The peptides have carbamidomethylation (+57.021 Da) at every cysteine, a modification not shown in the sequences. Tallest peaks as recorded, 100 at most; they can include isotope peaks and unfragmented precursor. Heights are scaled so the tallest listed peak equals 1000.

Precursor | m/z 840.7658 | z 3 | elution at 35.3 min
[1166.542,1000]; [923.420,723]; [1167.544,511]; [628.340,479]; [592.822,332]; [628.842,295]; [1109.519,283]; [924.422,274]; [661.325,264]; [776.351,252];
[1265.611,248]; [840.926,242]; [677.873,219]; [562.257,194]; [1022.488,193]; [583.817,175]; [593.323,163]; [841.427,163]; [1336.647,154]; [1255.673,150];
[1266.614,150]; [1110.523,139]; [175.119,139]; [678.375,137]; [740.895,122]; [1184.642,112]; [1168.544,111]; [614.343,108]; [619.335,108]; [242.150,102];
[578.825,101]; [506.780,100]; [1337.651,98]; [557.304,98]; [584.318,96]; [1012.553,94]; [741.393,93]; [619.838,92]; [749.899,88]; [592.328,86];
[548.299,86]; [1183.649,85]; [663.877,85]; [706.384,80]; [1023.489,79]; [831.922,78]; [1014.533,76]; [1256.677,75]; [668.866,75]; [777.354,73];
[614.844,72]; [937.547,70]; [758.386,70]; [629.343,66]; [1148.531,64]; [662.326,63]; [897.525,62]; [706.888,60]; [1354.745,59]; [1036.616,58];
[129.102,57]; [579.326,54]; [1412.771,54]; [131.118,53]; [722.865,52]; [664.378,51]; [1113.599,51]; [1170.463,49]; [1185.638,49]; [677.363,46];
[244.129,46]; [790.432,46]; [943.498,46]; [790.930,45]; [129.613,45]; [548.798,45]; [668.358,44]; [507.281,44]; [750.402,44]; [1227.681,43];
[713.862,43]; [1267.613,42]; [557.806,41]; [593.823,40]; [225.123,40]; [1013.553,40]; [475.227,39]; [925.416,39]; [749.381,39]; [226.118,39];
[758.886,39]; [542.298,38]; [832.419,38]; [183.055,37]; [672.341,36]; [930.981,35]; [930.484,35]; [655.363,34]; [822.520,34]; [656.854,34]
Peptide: LQKRGTGGVDTAAVGSVFDVSNADR
Conf.: near certain, 99%
Modifications: none | Chemical formula: C105H174N34O38 | Theoretical neutral mass: 2519.2728 Da | Precursor error: +1.1 ppm | Backbone bonds with an ion: 15 of 24 | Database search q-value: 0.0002 | Neutral mass: 2519.276 Da
Explained peaks: 175.119 y1, 475.227 y4, 562.257 y5, 661.325 y6, 776.351 y7, 923.420 y8, 1022.488 y9, 1109.519 y10, 1166.542 y11, 1265.611 y12, 1336.647 y13, 242.150 b2, 897.525 b9, 1012.553 b10, 506.780 b10(2+), 1113.599 b11, 557.304 b11(2+), 1184.642 b12, 592.822 b12(2+), 1255.673 b13, 628.340 b13(2+), 1354.745 b14, 677.873 b14(2+), 706.384 b15(2+), 749.899 b16(2+), 930.484 b19(2+), 1148.531 y11-H2O, 225.123 b2-NH3, 548.299 b11-H2O(2+), 583.817 b12-H2O(2+), 619.335 b13-H2O(2+), 668.866 b14-H2O(2+), 740.895 b16-H2O(2+), 790.432 b17-H2O(2+), 1014.533 b21-H2O(2+), 1227.681 a13, 226.118 int(TAA-H2O), 244.129 int(TAA), 507.281 b10(2+)+i, 548.798 b11-H2O(2+)+i, 557.806 b11(2+)+i, 584.318 b12-H2O(2+)+i, 593.323 b12(2+)+i, 593.823 b12(2+)+2i, 619.838 b13-H2O(2+)+i, 628.842 b13(2+)+i, 629.343 b13(2+)+2i, 662.326 y6+i, 678.375 b14(2+)+i, 706.888 b15(2+)+i, 741.393 b16-H2O(2+)+i, 750.402 b16(2+)+i, 777.354 y7+i, 790.930 b17-H2O(2+)+i, 924.422 y8+i, 930.981 b19(2+)+i, 1013.553 b10+i, 1023.489 y9+i, 1110.523 y10+i, 1167.544 y11+i, 1168.544 y11+2i, 1185.638 b12+i, 1256.677 b13+i, 1266.614 y12+i, 1267.613 y12+2i, 1337.651 y13+i

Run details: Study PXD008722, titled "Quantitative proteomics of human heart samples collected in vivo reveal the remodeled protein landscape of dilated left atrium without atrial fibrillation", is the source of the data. Origin (species): Homo sapiens. The sample: material: right atrium biopsy; clinical group: mitral valve regurgitation; fraction: 7. The peptides come from proteins digested with trypsin. Fragment spectra were generated by HCD and measured on Q Exactive.